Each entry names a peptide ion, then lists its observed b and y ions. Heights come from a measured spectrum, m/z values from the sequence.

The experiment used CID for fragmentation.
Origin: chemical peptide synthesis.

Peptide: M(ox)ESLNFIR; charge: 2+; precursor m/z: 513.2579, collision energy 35
175.119   12 (y1)
275.161   1 (y4^2)
277.085   32 (b2)
288.203   23 (y2)
364.117   13 (b3)
375.219   1 (y6^2)
435.271   24 (y3)
477.201   5 (b4)
549.314   38 (y4)
591.244   6 (b5)
662.398   35 (y5)
738.313   5 (b6)
749.430   100 (y6)
851.397   5 (b7)
878.473   8 (y7)

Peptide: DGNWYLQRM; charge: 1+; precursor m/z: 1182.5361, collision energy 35
434.218   1 (y3)
473.178   1 (b4)
547.302   1 (y4)
636.241   1 (b5)
710.365   1 (y5)
749.325   1 (b6)
877.384   1 (b7)
896.445   2 (y6)
1010.488   1 (y7)
1033.485   7 (b8)
1067.509   100 (y8)

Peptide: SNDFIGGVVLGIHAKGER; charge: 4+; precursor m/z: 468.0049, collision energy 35
163.764   1 (y4^3)
175.119   3 (y1)
181.095   1 (y3^2)
187.443   2 (y5^3)
202.082   5 (b2)
233.130   3 (y6^3)
245.143   1 (y4^2)
280.661   2 (y5^2)
289.831   2 (y8^3)
304.162   1 (y2)
317.109   5 (b3)
327.526   13 (y9^3)
349.191   3 (y6^2)
360.549   27 (y10^3)
393.572   6 (y11^3)
405.733   8 (y7^2)
412.579   8 (y12^3)
431.586   38 (y13^3)
434.243   100 (y8^2)
490.785   85 (y9^2)
503.612   1 (b15^3)
518.303   20 (y15^3)
522.619   4 (b16^3)
540.320   76 (y10^2)
556.646   57 (y16^3)
560.315   8 (y5)
565.634   5 (b17^3)
577.262   8 (b5)
589.854   14 (y11^2)
594.660   16 (y17^3)
618.365   12 (y12^2)
634.283   4 (b6)
646.875   34 (y13^2)
655.349   2 (b13^2)
691.305   12 (b7)
697.374   1 (y6)
703.417   11 (y14^2)
776.952   1 (y15^2)
783.425   1 (b16^2)
790.373   17 (b8)
810.458   1 (y7)
834.465   1 (y16^2)
867.480   1 (y8)
889.441   10 (b9)
891.487   2 (y17^2)
980.564   1 (y9)

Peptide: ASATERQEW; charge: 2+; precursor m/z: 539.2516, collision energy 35
159.076   4 (b2)
205.097   38 (y1)
230.114   1 (b3)
309.653   1 (y4^2)
331.161   8 (b4)
334.140   7 (y2)
372.685   2 (b7^2)
424.698   14 (y6^2)
437.207   22 (b8^2)
460.204   43 (b5)
460.217   43 (y7^2)
462.198   6 (y3)
503.733   12 (y8^2)
616.305   13 (b6)
618.299   26 (y4)
744.363   35 (b7)
747.342   30 (y5)
848.390   49 (y6)
873.406   100 (b8)
919.427   18 (y7)
1006.459   1 (y8)

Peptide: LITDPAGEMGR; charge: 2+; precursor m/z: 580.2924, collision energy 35
175.119   1 (y1)
227.175   21 (b2)
232.140   1 (y2)
275.126   1 (y5^2)
328.223   6 (b3)
359.171   17 (y7^2)
363.181   5 (y3)
416.685   1 (y8^2)
443.250   23 (b4)
467.208   15 (y9^2)
492.223   2 (y4)
523.750   5 (y10^2)
540.303   2 (b5)
549.245   9 (y5)
611.340   4 (b6)
620.282   4 (y6)
668.361   2 (b7)
717.335   66 (y7)
797.404   5 (b8)
832.362   21 (y8)
928.444   2 (b9)
933.409   100 (y9)
985.466   1 (b10)
1046.494   1 (y10)

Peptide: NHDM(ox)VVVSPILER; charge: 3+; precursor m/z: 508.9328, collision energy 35
175.119   2 (y1)
184.072   1 (b3^2)
209.126   1 (y3^2)
252.109   1 (b2)
257.589   1 (b4^2)
265.668   1 (y4^2)
304.162   5 (y2)
307.124   6 (b5^2)
314.195   67 (y5^2)
356.658   65 (b6^2)
357.711   50 (y6^2)
367.136   1 (b3)
406.192   67 (b7^2)
407.245   35 (y7^2)
417.246   18 (y3)
449.708   70 (b8^2)
456.779   5 (y8^2)
498.234   4 (b9^2)
514.171   3 (b4)
530.330   12 (y4)
554.776   7 (b10^2)
579.831   1 (y10^2)
611.318   6 (b11^2)
613.240   42 (b5)
627.382   100 (y5)
675.840   2 (b12^2)
705.874   1 (y12^2)
712.308   48 (b6)
714.414   69 (y6)
811.377   32 (b7)
813.483   59 (y7)
898.409   16 (b8)
912.551   1 (y8)

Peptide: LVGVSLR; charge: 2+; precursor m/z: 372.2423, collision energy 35
175.119   2 (y1)
213.160   42 (b2)
237.655   1 (y4^2)
266.166   1 (y5^2)
270.181   2 (b3)
288.203   1 (y2)
315.700   1 (y6^2)
456.282   1 (b5)
474.303   2 (y4)
531.325   100 (y5)
569.366   1 (b6)
630.393   2 (y6)

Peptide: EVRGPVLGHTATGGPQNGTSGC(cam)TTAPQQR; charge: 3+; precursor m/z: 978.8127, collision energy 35
300.167   1 (y5^2)
303.178   2 (y2)
350.690   1 (y6^2)
376.227   1 (b7^2)
385.219   4 (b3)
401.214   1 (y7^2)
404.737   1 (b8^2)
431.236   1 (y3)
442.241   1 (b4)
473.267   7 (b9^2)
481.230   2 (y8^2)
523.791   6 (b10^2)
528.289   100 (y4)
539.294   1 (b5)
559.309   10 (b11^2)
599.326   29 (y5)
603.780   2 (y11^2)
609.833   5 (b12^2)
632.291   2 (y12^2)
638.344   25 (b13^2)
638.362   25 (b6)
666.855   12 (b14^2)
689.312   2 (y13^2)
700.374   19 (y6)
751.446   26 (b7)
753.342   3 (y14^2)
779.410   25 (b16^2)
801.421   45 (y7)
801.868   45 (y15^2)
808.468   21 (b8)
830.379   11 (y16^2)
836.432   30 (b17^2)
858.890   10 (y17^2)
864.942   19 (b18^2)
915.466   28 (b19^2)
944.932   9 (y19^2)
945.526   28 (b9)
958.982   20 (b20^2)
961.452   65 (y8)
987.493   3 (b21^2)
995.456   4 (y20^2)
1018.473   38 (y9)
1046.574   12 (b10)
1067.508   19 (b22^2)
1092.496   28 (y22^2)
1105.505   47 (y10)
1117.611   21 (b11)
1118.032   21 (b23^2)
1149.038   13 (y23^2)
1198.572   2 (y24^2)
1206.553   16 (y11)
1218.659   11 (b12)
1247.099   4 (y25^2)
1252.601   1 (b26^2)
1263.575   37 (y12)
1275.609   24 (y26^2)
1275.680   24 (b13)
1316.630   7 (b27^2)
1332.702   20 (b14)
1353.660   1 (y27^2)
1377.618   19 (y13)
1403.194   1 (y28^2)
1429.755   1 (b15)
1505.676   1 (y14)
1557.813   4 (b16)
1602.729   7 (y15)
1659.750   6 (y16)
1671.856   1 (b17)
1716.772   12 (y17)
1728.878   1 (b18)
1817.819   4 (y18)
1888.857   3 (y19)
1973.979   1 (b21)
1989.904   1 (y20)

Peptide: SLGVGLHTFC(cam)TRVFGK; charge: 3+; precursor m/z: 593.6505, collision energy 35
176.105   1 (y3^2)
201.123   3 (b2)
204.134   1 (y2)
258.145   3 (b3)
351.203   1 (y3)
354.214   1 (y6^2)
357.213   2 (b4)
383.216   1 (b8^2)
414.235   1 (b5)
434.229   1 (y7^2)
450.271   1 (y4)
456.751   1 (b9^2)
527.319   25 (b6)
536.766   1 (b10^2)
558.287   2 (y9^2)
587.290   3 (b11^2)
606.372   1 (y5)
626.816   7 (y10^2)
664.378   1 (b7)
665.340   1 (b12^2)
683.358   4 (y11^2)
707.420   1 (y6)
711.869   36 (y12^2)
714.874   1 (b13^2)
761.403   8 (y13^2)
765.425   1 (b8)
788.409   1 (b14^2)
789.914   100 (y14^2)
816.919   2 (b15^2)
846.456   1 (y15^2)
867.451   1 (y7)
912.494   1 (b9)
1014.519   1 (y8)
1072.524   1 (b10)
1115.567   1 (y9)
1173.572   1 (b11)
1252.625   1 (y10)
1329.673   1 (b12)

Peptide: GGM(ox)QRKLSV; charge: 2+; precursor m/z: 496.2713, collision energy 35
205.118   17 (y2)
262.086   3 (b3)
273.626   1 (b5^2)
318.202   5 (y3)
337.674   7 (b6^2)
365.732   3 (y6^2)
390.144   3 (b4)
394.216   100 (b7^2)
437.732   62 (b8^2)
439.250   13 (y7^2)
467.761   6 (y8^2)
546.245   8 (b5)
602.398   7 (y5)
674.340   25 (b6)
730.457   7 (y6)
787.424   18 (b7)
874.456   1 (b8)
877.492   1 (y7)
934.514   1 (y8)

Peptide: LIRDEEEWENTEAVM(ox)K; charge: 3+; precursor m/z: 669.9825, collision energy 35
197.112   1 (y3^2)
227.175   2 (b2)
294.148   20 (y2)
297.152   1 (y5^2)
314.177   1 (b5^2)
347.676   2 (y6^2)
378.698   1 (b6^2)
383.277   4 (b3)
393.217   18 (y3)
404.697   9 (y7^2)
443.219   11 (b7^2)
464.254   42 (y4)
469.218   8 (y8^2)
498.303   3 (b4)
536.259   44 (b8^2)
562.258   17 (y9^2)
593.296   50 (y5)
600.780   88 (b9^2)
626.779   6 (y10^2)
627.346   7 (b5)
657.802   32 (b10^2)
691.301   3 (y11^2)
694.344   38 (y6)
708.326   66 (b11^2)
755.822   3 (y12^2)
756.389   15 (b6)
772.847   49 (b12^2)
808.365   100 (b13^2)
808.387   100 (y7)
813.335   2 (y13^2)
857.900   38 (b14^2)
885.431   57 (b7)
891.386   7 (y14^2)
931.417   45 (b15^2)
937.430   25 (y8)
947.928   1 (y15^2)
1071.510   35 (b8)
1123.509   4 (y9)
1200.553   27 (b9)
1252.551   1 (y10)
1314.596   4 (b10)
1415.644   1 (b11)
1510.637   1 (y12)
1544.686   1 (b12)
1615.724   1 (b13)